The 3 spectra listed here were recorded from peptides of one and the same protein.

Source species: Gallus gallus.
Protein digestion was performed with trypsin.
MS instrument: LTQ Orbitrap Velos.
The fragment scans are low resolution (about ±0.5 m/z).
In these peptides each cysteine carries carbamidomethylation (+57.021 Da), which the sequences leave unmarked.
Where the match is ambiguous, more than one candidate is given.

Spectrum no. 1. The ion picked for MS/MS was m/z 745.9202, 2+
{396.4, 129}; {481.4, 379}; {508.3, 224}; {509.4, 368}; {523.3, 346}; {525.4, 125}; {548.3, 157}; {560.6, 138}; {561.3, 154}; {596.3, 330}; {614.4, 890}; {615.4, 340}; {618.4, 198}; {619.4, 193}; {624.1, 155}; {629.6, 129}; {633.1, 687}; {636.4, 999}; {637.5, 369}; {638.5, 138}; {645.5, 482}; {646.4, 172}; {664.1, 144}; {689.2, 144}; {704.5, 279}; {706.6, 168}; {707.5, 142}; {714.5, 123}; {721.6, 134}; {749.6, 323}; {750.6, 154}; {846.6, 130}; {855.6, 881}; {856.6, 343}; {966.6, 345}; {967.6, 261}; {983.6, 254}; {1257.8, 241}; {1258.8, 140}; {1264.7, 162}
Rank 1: LISGHQLPPSNLSK, probability 99%
Interpreted peaks:
{396.4, 129} "n/a"; {481.4, 379} "n/a"; {508.3, 224} "b(5)"; {509.4, 368} "n/a"; {523.3, 346} "n/a"; {525.4, 125} "n/a"; {548.3, 157} "y(5)"; {560.6, 138} "n/a"; {561.3, 154} "n/a"; {596.3, 330} "n/a"; {614.4, 890} "n/a"; {615.4, 340} "n/a"; {618.4, 198} "b(6)-H2O"; {619.4, 193} "n/a"; {624.1, 155} "y(12)-H2O^2"; {629.6, 129} "b(12)^2"; {633.1, 687} "y(12)^2"; {636.4, 999} "b(6)"; {637.5, 369} "b(6) isotope"; {638.5, 138} "n/a"; {645.5, 482} "y(6)"; {646.4, 172} "y(6) isotope"; {664.1, 144} "n/a"; {689.2, 144} "n/a"; {704.5, 279} "n/a"; {706.6, 168} "n/a"; {707.5, 142} "n/a"; {714.5, 123} "n/a"; {721.6, 134} "a(7)"; {749.6, 323} "b(7)"; {750.6, 154} "b(7) isotope"; {846.6, 130} "b(8)"; {855.6, 881} "y(8)"; {856.6, 343} "y(8) isotope"; {966.6, 345} "y(9)-NH3"; {967.6, 261} "y(9)-NH3 isotope"; {983.6, 254} "y(9)"; {1257.8, 241} "b(12)"; {1258.8, 140} "b(12) isotope"; {1264.7, 162} "y(12)"

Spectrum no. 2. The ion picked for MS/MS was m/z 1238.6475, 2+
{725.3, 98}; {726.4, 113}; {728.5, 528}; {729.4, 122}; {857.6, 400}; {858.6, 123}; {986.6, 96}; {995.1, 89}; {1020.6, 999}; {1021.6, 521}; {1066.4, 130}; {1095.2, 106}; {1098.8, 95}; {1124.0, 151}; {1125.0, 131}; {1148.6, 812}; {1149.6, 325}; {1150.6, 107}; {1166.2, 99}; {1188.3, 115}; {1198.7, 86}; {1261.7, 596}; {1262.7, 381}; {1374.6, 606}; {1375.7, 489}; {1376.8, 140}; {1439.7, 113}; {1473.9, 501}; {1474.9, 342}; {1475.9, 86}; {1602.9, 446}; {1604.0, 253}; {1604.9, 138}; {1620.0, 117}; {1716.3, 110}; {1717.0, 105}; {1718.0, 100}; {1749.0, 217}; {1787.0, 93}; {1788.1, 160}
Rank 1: TEGAETTALEVILKYEPIDEVR, probability 99%
Interpreted peaks:
{725.3, 98} "n/a"; {726.4, 113} "n/a"; {728.5, 528} "y(6)"; {729.4, 122} "y(6) isotope"; {857.6, 400} "y(7)"; {858.6, 123} "y(7) isotope"; {986.6, 96} "n/a"; {995.1, 89} "y(17)^2"; {1020.6, 999} "y(8)"; {1021.6, 521} "y(8) isotope"; {1066.4, 130} "n/a"; {1095.2, 106} "y(19)^2"; {1098.8, 95} "n/a"; {1124.0, 151} "n/a"; {1125.0, 131} "n/a"; {1148.6, 812} "y(9)"; {1149.6, 325} "y(9) isotope"; {1150.6, 107} "n/a"; {1166.2, 99} "n/a"; {1188.3, 115} "y(21)^2"; {1198.7, 86} "n/a"; {1261.7, 596} "y(10)"; {1262.7, 381} "y(10) isotope"; {1374.6, 606} "y(11)"; {1375.7, 489} "y(11) isotope"; {1376.8, 140} "n/a"; {1439.7, 113} "b(14)-NH3"; {1473.9, 501} "y(12)"; {1474.9, 342} "y(12) isotope"; {1475.9, 86} "n/a"; {1602.9, 446} "y(13)"; {1604.0, 253} "y(13) isotope"; {1604.9, 138} "n/a"; {1620.0, 117} "b(15)"; {1716.3, 110} "n/a"; {1717.0, 105} "n/a"; {1718.0, 100} "n/a"; {1749.0, 217} "b(16)"; {1787.0, 93} "y(15)"; {1788.1, 160} "n/a"

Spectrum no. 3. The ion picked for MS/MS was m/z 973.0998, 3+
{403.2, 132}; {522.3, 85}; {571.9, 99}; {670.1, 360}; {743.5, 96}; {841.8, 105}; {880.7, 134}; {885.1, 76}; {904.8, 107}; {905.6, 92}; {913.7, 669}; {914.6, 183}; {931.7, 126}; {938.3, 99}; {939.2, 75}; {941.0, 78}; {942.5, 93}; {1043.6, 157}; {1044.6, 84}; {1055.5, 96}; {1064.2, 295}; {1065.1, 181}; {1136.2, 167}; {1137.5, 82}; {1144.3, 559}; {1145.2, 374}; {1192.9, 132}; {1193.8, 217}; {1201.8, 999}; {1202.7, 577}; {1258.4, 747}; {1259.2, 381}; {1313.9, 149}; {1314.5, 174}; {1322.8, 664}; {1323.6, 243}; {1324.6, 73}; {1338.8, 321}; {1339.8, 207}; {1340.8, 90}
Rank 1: CLEIDCWDGSNNDPVVYHGHTLTSK, probability 99%
Interpreted peaks:
{403.2, 132} "b(3)"; {522.3, 85} "y(9)^2"; {571.9, 99} "y(10)^2"; {670.1, 360} "y(12)^2"; {743.5, 96} "y(7)"; {841.8, 105} "y(15)^2"; {880.7, 134} "y(8)"; {885.1, 76} "y(16)^2"; {904.8, 107} "n/a"; {905.6, 92} "n/a"; {913.7, 669} "y(17)^2"; {914.6, 183} "n/a"; {931.7, 126} "n/a"; {938.3, 99} "b(16)^2"; {939.2, 75} "n/a"; {941.0, 78} "n/a"; {942.5, 93} "n/a"; {1043.6, 157} "y(9)"; {1044.6, 84} "y(9) isotope"; {1055.5, 96} "n/a"; {1064.2, 295} "y(19)^2"; {1065.1, 181} "n/a"; {1136.2, 167} "n/a"; {1137.5, 82} "n/a"; {1144.3, 559} "y(20)^2"; {1145.2, 374} "n/a"; {1192.9, 132} "n/a"; {1193.8, 217} "n/a"; {1201.8, 999} "y(21)^2"; {1202.7, 577} "n/a"; {1258.4, 747} "y(22)^2"; {1259.2, 381} "n/a"; {1313.9, 149} "y(23)-H2O^2"; {1314.5, 174} "n/a"; {1322.8, 664} "y(23)^2"; {1323.6, 243} "n/a"; {1324.6, 73} "n/a"; {1338.8, 321} "y(12)"; {1339.8, 207} "y(12) isotope"; {1340.8, 90} "n/a"

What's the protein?
1-phosphatidylinositol 4,5-bisphosphate phosphodiesterase zeta-1 (PLCZ1, Q2VRL0).

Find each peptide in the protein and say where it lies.
TEGAETTALEVILKYEPIDEVR (105-126), CLEIDCWDGSNNDPVVYHGHTLTSK (200-224), LISGHQLPPSNLSK (517-530).

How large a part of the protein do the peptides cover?
Coverage 10% (61/637 residues).